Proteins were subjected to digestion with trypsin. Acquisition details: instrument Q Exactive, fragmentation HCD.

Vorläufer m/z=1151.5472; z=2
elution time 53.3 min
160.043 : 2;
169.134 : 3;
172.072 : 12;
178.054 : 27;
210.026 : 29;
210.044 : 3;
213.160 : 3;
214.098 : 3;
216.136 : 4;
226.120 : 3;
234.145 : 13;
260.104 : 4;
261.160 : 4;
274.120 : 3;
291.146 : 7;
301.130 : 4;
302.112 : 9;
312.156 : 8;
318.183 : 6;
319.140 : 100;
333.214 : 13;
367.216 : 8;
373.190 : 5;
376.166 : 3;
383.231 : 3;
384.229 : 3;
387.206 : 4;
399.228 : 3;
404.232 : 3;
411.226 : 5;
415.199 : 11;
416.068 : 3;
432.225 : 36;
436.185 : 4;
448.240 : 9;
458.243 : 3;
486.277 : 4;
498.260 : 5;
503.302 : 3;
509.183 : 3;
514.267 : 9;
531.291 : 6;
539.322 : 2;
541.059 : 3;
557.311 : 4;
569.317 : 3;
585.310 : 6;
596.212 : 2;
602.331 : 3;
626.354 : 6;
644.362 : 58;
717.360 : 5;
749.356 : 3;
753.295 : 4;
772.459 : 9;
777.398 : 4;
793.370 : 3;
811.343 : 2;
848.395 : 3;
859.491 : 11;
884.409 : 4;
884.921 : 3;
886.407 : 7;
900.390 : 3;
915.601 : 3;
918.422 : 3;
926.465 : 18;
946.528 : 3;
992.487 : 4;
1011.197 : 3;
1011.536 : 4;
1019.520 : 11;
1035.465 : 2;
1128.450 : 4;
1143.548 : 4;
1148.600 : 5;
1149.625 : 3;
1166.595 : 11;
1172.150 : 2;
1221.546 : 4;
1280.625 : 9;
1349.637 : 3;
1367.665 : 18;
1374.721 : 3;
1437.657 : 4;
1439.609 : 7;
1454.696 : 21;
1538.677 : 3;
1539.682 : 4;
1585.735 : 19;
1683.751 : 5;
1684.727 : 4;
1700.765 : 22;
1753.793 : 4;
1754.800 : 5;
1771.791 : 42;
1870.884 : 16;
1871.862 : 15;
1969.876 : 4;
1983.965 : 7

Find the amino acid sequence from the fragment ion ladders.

The precursor is at m/z 1151.5472, its charge is 2+, and its neutral mass is 2301.080 Da.

y series, read from the C-terminus, beginning at water plus a proton (19.018):
y2 234.145: +215.127 = a gap (could be K + S, in either order)
y3 333.214: +99.069 = V
y4 448.240: +115.026 = D
y6 644.362: +196.122 = a gap (could be P + V, in either order)
y7 772.459: +128.097 = K
y8 859.491: +87.032 = S
y9 1019.520: +160.029 = C(+57.02)
y10 1166.595: +147.075 = F
y11 1280.625: +114.030 = N
y12 1367.665: +87.040 = S
y13 1454.696: +87.031 = S
y14 1585.735: +131.039 = M
y15 1700.765: +115.030 = D
y16 1771.791: +71.026 = A
Delta mass, final y ion to intact peptide (MH+): 530.30 = residues left unassigned

b-ion ladder, read starting at the N-terminus, from a single proton (1.007):
b2 172.072: +171.065 = a gap (could be G + N, in either order)
b3 319.140: +147.068 = F
b4 432.225: +113.085 = L/I
b5 531.291: +99.066 = V
b6 602.331: +71.040 = A
b7 717.360: +115.029 = D
b8 848.395: +131.035 = M
b? 1969.876: +1121.481 = residues left unassigned
From the last b ion to the whole peptide (MH+ - H2O): 314.20 = residues left unassigned

From these steps alone: [171.065 Da]FLVADMSSNFC[Carbamidomethyl]SK[196.122 Da]DV[215.127 Da]. L is written for L/I.

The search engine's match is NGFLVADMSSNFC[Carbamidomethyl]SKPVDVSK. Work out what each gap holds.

Gap 171.065 -> NG (171.064)
Gap 196.122 -> PV (196.121)
Gap 215.127 -> SK (215.127)
The peptide's calculated mass is 2301.077 Da.

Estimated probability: 99%
Fragment annotation: {"b2": 172.072, "int LV": 213.160, "y2-H2O": 216.136, "y2": 234.145, "int FL": 261.160, "a3": 291.146, "b3-H2O": 301.130, "b3-NH3": 302.112, "int PVD": 312.156, "int GFL": 318.183, "b3": 319.140, "y3": 333.214, "int C[Carbamidomethyl]SK": 376.166, "int LVAD": 399.228, "a4": 404.232, "int PVDV": 411.226, "b4-NH3": 415.199, "b4": 432.225, "int SSNF": 436.185, "y4": 448.240, "int PVDVS": 498.260, "a5": 503.302, "int SNFC[Carbamidomethyl]": 509.183, "b5-NH3": 514.267, "b5": 531.291, "b6-NH3": 585.310, "b6": 602.331, "y6-H2O": 626.354, "y6": 644.362, "b7": 717.360, "y7": 772.459, "y14(2+)": 793.370, "b8": 848.395, "y8": 859.491, "y16(2+)": 886.407, "y18(2+)": 992.487, "y9": 1019.520, "y10": 1166.595, "y11": 1280.625, "y12": 1367.665, "y13-NH3": 1437.657, "y13": 1454.696, "y14": 1585.735, "y15-NH3": 1683.751, "y15": 1700.765, "y16-H2O": 1753.793, "y16-H2O isotope": 1754.800, "y16": 1771.791, "y17": 1870.884, "b18": 1969.876, "y18": 1983.965}